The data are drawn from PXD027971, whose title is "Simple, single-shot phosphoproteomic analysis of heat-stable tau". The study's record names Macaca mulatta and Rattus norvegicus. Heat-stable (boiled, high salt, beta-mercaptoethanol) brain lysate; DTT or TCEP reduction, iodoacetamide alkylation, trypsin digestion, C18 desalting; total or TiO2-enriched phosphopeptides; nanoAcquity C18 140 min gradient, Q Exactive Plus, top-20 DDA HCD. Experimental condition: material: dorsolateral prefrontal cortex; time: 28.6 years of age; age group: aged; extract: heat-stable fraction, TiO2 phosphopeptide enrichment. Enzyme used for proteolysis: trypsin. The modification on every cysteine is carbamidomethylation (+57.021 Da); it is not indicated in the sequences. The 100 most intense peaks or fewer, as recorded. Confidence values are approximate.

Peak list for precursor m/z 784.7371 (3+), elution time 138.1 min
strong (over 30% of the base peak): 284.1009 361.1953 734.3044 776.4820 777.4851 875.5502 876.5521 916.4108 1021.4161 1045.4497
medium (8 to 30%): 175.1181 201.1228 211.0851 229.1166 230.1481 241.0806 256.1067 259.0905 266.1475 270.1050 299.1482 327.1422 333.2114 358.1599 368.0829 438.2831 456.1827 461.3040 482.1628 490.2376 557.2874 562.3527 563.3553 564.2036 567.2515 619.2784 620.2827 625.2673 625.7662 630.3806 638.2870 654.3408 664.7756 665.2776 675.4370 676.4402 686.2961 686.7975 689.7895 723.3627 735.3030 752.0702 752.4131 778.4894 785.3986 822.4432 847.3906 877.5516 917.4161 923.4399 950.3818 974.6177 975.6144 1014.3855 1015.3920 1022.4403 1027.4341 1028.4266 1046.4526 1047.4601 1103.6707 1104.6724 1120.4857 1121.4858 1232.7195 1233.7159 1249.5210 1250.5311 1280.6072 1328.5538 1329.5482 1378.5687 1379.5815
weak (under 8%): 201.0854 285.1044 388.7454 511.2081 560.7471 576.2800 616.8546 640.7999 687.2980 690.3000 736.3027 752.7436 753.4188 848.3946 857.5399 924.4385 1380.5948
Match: AES[+79.9663]PVKEEAVEEVVTITKSVK
Reliability: 99%
Other possibilities: none
Modified residues: phosphorylation on S3
Theoretical neutral mass: 2351.1873 Da
Precursor mass error: +0.9 ppm
Share of listed intensity explained: 54%
Backbone bonds with an ion: 14 of 20
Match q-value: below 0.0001
Explained peaks:
mz,ion
333.2114,y3
461.3040,y4
562.3527,y5
675.4370,y6
776.4820,y7
388.7454,y7^2
875.5502,y8
438.2831,y8^2
974.6177,y9
1103.6707,y10
616.8546,y11^2
201.0854,b2
368.0829,b3
564.2036,b5
950.3818,b8
1021.4161,b9
511.2081,b9^2
1120.4857,b10
560.7471,b10^2
1249.5210,b11
625.2673,b11^2
1378.5687,b12
689.7895,b12^2
857.5399,y8-H2O
822.4432,y15-NH3^2
270.1050,b3-H3PO4
723.3627,b7-H3PO4
923.4399,b9-H3PO4
576.2800,b11-H3PO4^2
640.7999,b12-H3PO4^2
752.0702,prec-H3PO4^3
201.1228,internal VT
229.1166,internal VE
230.1481,internal TK
241.0806,internal EE-H2O
259.0905,internal EE
358.1599,internal VEE
654.3408,internal PVKEEA
563.3553,y5+i
625.7662,b11^2+i
676.4402,y6+i
777.4851,y7+i
778.4894,y7+2i
876.5521,y8+i
877.5516,y8+2i
924.4385,b9-H3PO4+i
975.6144,y9+i
1104.6724,y10+i
1121.4858,b10+i
1250.5311,b11+i
1379.5815,b12+i
1380.5948,b12+2i